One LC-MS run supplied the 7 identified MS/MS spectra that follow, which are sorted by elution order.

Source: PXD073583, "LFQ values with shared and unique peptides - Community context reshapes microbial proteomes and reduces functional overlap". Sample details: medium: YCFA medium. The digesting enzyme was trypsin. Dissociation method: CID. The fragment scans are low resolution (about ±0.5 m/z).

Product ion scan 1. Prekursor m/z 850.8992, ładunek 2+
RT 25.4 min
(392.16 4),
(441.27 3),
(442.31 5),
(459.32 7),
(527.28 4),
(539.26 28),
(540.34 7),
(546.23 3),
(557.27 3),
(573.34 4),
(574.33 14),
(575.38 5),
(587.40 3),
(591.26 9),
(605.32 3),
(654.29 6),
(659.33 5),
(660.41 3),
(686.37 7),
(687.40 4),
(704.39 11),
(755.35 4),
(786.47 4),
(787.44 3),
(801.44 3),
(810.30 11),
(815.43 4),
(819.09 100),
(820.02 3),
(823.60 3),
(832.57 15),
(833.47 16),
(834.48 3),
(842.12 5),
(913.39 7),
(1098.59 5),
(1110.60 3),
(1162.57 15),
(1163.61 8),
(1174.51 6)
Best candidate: KGELVNM(ox)GTTN(deam)GGYSR
Estimated probability: 90%
Modified residues: oxidation on M7 and deamidation on N11
Theoretical neutral mass: 1699.7835 Da
Mass error: +0.2 ppm
Backbone bonds with an ion: 5 of 15
Marked peaks:
- b5, 527.28
- y5, 539.26
- y5 iso1, 540.34
- y6, 654.29
- y7, 755.35
- y9, 913.39
- b11, 1162.57
- b11 iso1, 1163.61
- y11, 1174.51

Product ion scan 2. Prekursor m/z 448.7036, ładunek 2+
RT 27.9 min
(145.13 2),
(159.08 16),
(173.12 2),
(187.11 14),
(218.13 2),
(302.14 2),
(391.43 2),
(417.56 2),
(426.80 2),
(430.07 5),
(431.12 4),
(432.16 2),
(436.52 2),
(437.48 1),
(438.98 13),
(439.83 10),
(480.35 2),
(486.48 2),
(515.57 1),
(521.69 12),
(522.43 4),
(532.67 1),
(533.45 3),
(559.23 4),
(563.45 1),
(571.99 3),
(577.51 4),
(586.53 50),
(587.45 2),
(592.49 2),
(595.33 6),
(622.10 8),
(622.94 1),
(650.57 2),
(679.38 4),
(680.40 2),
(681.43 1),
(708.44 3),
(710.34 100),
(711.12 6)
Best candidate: SVDDFN(deam)AK
Estimated probability: 95%
Modified residues: deamidation on N6
Theoretical neutral mass: 895.3923 Da
Mass error: +0.4 ppm
Backbone bonds with an ion: 3 of 7
Marked peaks:
- a2, 159.08
- b2, 187.11
- y2, 218.13
- b3, 302.14
- y5, 595.33
- b6, 679.38
- b6 iso1, 680.40
- y6, 710.34

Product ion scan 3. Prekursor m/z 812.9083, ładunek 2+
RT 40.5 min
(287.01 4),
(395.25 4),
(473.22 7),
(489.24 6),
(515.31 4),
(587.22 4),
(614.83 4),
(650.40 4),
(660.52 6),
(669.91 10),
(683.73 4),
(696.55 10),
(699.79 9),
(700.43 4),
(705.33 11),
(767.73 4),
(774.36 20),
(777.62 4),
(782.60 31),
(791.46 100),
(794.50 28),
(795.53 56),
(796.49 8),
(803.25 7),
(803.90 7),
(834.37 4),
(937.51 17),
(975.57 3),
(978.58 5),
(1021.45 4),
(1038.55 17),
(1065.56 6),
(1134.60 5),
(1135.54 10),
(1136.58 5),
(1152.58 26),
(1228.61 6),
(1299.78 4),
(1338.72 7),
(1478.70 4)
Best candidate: TNAWNTYNK(carb)TQLK
Estimated probability: 90%
Modified residues: carbamylation on K9
Theoretical neutral mass: 1623.8005 Da
Mass error: +0.9 ppm
Backbone bonds with an ion: 9 of 12
Marked peaks:
- b3, 287.01
- b4, 473.22
- y4, 489.24
- b5, 587.22
- y5, 660.52
- y10^2+, 669.91
- y11-18^2+, 696.55
- y11^2+, 705.33
- y6, 774.36
- prec-18^2+, 803.90
- b7-17, 834.37
- y7, 937.51
- y8-17, 1021.45
- y8, 1038.55
- y9-18, 1134.60
- y9-17, 1135.54
- y9, 1152.58
- y10, 1338.72
- b12, 1478.70

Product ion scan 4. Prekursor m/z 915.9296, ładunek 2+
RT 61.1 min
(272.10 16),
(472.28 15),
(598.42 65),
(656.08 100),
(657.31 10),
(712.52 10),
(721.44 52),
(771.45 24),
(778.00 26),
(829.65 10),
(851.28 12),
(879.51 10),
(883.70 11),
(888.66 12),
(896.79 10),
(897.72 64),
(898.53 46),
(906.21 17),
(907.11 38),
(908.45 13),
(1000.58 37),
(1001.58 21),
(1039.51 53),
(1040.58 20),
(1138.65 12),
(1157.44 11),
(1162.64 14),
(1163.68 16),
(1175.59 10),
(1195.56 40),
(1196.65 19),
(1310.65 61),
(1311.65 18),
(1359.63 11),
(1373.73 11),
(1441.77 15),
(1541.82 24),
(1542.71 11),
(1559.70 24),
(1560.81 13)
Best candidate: EFIMN(deam)GVMHDAIAEPR
Estimated probability: 99%
Modified residues: deamidation on N5
Theoretical neutral mass: 1829.8440 Da
Mass error: +0.3 ppm
Backbone bonds with an ion: 12 of 15
Marked peaks:
- y2, 272.10
- y4, 472.28
- y11^2+, 598.42
- y12^2+, 656.08
- y13-18^2+, 712.52
- y13^2+, 721.44
- y7, 771.45
- y14^2+, 778.00
- y15^2+, 851.28
- prec-18^2+, 907.11
- y8, 908.45
- y9, 1039.51
- y9 iso1, 1040.58
- y10, 1138.65
- b10-18, 1157.44
- b10, 1175.59
- y11, 1195.56
- y11 iso1, 1196.65
- y12, 1310.65
- y12 iso1, 1311.65
- b12, 1359.63
- y13, 1441.77
- b14, 1559.70
- b14 iso1, 1560.81

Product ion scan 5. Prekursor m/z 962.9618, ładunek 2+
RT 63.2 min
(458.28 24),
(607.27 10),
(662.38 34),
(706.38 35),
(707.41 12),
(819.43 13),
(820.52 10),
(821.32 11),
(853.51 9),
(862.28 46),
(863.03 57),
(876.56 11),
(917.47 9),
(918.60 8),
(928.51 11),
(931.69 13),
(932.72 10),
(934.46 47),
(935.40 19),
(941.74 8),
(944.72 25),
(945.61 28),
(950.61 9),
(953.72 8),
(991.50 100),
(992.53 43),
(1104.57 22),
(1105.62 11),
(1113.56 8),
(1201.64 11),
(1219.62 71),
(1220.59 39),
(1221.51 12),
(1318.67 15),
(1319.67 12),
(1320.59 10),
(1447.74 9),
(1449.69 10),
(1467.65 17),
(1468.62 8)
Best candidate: DSFQEVDIN(deam)GITM(ox)PITK
Estimated probability: 95%
Modified residues: deamidation on N9 and oxidation on M13
Theoretical neutral mass: 1923.9136 Da
Mass error: -2.3 ppm
Backbone bonds with an ion: 11 of 16
Marked peaks:
- y4, 458.28
- b5, 607.27
- y6, 706.38
- y6 iso1, 707.41
- y7, 819.43
- b7, 821.32
- y15^2+, 862.28
- y8, 876.56
- b8-17, 917.47
- b8, 934.46
- b8 iso1, 935.40
- y9, 991.50
- y9 iso1, 992.53
- y10, 1104.57
- y10 iso1, 1105.62
- y11-18, 1201.64
- y11, 1219.62
- y11 iso1, 1220.59
- y12, 1318.67
- y12 iso1, 1319.67
- b12, 1320.59
- y13, 1447.74
- b13-18, 1449.69
- b13, 1467.65
- b13 iso1, 1468.62

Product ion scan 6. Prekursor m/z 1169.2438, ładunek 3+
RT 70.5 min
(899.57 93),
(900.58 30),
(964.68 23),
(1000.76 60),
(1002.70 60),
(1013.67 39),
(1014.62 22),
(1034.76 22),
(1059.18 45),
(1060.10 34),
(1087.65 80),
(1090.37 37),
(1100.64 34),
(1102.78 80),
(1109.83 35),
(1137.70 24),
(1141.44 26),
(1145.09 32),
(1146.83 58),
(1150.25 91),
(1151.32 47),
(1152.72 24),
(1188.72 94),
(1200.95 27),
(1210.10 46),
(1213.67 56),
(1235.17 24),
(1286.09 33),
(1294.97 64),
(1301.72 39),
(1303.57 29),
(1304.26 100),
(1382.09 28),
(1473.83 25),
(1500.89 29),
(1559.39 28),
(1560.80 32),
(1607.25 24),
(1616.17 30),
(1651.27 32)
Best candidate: TVPINYHTTGEPADGFMLSGDITSTPDTVVIAGK picked at isotope +1
Estimated probability: 85%
Modified residues: none
Theoretical neutral mass: 3503.7130 Da
Backbone bonds with an ion: 11 of 33
Marked peaks:
- y9, 899.57
- y9 iso1, 900.58
- y10, 1000.76
- y11, 1087.65
- b21^2+, 1102.78
- y23-18^2+, 1137.70
- y23^2+, 1146.83
- y12, 1188.72
- b23-18^2+ or b23-17^2+, 1200.95
- b11, 1213.67
- y13, 1301.72
- b25^2+, 1303.57
- y15, 1473.83
- b29-18^2+, 1500.89
- b30^2+, 1559.39
- y16, 1560.80
- b31-18^2+ or b31-17^2+, 1607.25
- b31^2+, 1616.17
- b32^2+, 1651.27

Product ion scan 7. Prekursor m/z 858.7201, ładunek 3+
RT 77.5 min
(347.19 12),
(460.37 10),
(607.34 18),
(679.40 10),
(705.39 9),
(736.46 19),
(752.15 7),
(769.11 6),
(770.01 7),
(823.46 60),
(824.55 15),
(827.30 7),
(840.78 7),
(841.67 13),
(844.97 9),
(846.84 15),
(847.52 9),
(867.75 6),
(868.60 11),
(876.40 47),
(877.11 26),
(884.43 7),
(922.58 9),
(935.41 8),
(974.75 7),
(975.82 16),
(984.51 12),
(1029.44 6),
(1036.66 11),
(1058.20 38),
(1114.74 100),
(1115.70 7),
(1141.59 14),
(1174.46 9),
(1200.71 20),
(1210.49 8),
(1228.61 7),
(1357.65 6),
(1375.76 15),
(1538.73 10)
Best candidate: VGEQYQYSDASFYNVSEFLN(deam)GR
Estimated probability: 95%
Modified residues: deamidation on N20
Theoretical neutral mass: 2573.1347 Da
Mass error: +1.5 ppm
Backbone bonds with an ion: 12 of 21
Marked peaks:
- y3, 347.19
- y4, 460.37
- y5, 607.34
- b12-18^2+, 679.40
- b6, 705.39
- y6, 736.46
- b13^2+, 770.01
- y7, 823.46
- y7 iso1, 824.55
- y15-18^2+, 844.97
- b15-18^2+, 867.75
- b7, 868.60
- b15^2+, 876.40
- y8, 922.58
- y16^2+, 935.41
- b17^2+, 984.51
- y9, 1036.66
- b18^2+, 1058.20
- b19^2+, 1114.74
- b10, 1141.59
- b21^2+ or y20-18^2+, 1200.71
- b11-18, 1210.49
- b11, 1228.61
- b12-18, 1357.65
- b12, 1375.76
- b13, 1538.73